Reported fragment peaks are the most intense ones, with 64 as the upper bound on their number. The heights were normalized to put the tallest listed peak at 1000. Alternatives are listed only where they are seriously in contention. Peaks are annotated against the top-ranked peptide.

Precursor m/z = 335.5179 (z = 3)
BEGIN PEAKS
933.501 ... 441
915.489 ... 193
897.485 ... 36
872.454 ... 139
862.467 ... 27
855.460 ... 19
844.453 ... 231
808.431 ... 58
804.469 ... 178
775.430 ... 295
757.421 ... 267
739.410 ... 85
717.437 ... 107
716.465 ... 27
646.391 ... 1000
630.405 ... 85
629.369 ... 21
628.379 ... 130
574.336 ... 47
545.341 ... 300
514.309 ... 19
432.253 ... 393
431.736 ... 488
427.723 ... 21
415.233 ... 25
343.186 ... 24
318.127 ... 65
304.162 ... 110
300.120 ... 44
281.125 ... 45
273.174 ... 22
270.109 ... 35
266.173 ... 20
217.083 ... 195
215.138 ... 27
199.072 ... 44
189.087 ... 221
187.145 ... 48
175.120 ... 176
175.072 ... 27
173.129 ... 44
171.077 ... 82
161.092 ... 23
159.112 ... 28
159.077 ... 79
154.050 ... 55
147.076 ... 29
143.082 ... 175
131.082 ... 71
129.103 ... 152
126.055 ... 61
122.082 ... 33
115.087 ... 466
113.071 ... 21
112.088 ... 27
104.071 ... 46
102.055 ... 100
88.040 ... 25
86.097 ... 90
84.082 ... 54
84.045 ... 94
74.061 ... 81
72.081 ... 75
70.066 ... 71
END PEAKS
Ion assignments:
y1 +R	175.120
y2 +E	304.162
y3 +K	432.253
y4 +L	545.341
y4++	273.174
y5 +T	646.391
y6 +E	775.430
y7 +S	862.467
y7++	431.736
y8 +A	933.501
b2 +AA	143.082
y3-NH3	415.233
y5-H2O	628.379
y5-NH3	629.369
y6-H2O	757.421
y7-H2O	844.453
y8-H2O	915.489
a2	115.087
AS-CO internal	131.082
AS internal	159.077
TL-CO internal	187.145
SE-CO internal	189.087
SE-H2O internal	199.072
TL internal	215.138
SE internal	217.083
imm T	74.061
imm E-H2O	84.045
imm K-NH3	84.082
imm L/I	86.097
imm E	102.055
imm R-NH3	112.088
Proposed sequence: AASETLKER [near certain]
Modifications: none | Elemental formula: C41H73N13O16 | Monoisotopic mass: 1003.5298 Da | Precursor mass error: +2.0 ppm | Matched intensity: 76% | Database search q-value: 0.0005 | From protein: Structural maintenance of chromosomes protein 4 (SMC4, Q9NTJ3) | Location: 529-537 | Protein's organism: Homo sapiens | Neutral mass: 1003.532 Da

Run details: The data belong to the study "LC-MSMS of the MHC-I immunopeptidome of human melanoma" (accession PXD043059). Taxon: Homo sapiens. Experimental condition: extract: MHC class I immunoprecipitated peptides. No protease was added before measurement. The instrument used was orbitrap.